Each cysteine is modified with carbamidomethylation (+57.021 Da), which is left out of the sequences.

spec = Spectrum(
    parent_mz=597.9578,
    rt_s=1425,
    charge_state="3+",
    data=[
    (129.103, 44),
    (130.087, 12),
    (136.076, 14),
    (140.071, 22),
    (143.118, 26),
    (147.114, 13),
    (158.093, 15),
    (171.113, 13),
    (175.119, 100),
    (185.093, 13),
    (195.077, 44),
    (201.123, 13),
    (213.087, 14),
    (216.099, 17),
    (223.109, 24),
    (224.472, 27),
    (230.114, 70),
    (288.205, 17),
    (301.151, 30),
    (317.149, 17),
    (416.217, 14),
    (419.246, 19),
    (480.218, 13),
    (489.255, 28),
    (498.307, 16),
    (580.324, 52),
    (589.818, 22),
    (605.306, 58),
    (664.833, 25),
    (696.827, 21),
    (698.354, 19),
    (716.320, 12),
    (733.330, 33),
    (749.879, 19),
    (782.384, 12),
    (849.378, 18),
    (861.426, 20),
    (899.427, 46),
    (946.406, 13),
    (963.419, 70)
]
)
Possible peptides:
1. TQAVTSQIPDRDM[Oxidation]GEK (confidence 90%)
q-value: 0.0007 | Measured neutral mass: 1790.852 Da
What each peak is:
| m/z | ion |
|---|---|
| 147.114 | y1 |
| 480.218 | y4 |
| 963.419 | y8 |
| 696.827 | y12(2+) |
| 230.114 | b2 |
| 301.151 | b3 |
| 129.103 | y1-H2O |
| 130.087 | y1-NH3 |
| 416.217 | y4-CH4SO |
| 733.330 | y6-H2O |
| 899.427 | y8-CH4SO |
| 946.406 | y8-NH3 |
| 213.087 | b2-NH3 |
| 698.354 | b7-H2O |
| 317.149 | internal TSQ |

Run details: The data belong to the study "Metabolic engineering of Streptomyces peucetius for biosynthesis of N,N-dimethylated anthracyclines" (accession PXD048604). This one is from Streptomyces peucetius subsp. caesius. The sample was digested using trypsin. The instrument in this experiment was Q Exactive HF; ions were fragmented by HCD.